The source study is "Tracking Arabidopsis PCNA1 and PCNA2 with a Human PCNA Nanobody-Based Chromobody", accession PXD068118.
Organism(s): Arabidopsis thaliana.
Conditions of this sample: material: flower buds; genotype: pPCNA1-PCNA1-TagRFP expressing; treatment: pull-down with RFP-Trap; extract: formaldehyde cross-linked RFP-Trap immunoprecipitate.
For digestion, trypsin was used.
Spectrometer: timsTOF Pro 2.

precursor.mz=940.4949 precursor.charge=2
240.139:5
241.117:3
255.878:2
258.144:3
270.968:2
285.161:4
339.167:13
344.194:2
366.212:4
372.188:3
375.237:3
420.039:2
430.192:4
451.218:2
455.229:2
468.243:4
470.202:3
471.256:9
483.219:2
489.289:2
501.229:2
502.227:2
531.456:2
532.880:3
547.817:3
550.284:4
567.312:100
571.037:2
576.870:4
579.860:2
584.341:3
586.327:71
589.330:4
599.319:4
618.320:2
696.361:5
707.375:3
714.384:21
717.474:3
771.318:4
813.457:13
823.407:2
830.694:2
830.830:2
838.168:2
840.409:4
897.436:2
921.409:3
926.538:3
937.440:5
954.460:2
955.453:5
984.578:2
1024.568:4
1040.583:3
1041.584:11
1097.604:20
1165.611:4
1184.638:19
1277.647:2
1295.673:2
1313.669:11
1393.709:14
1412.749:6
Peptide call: no confident match
Precursor neutral mass: 1878.975 Da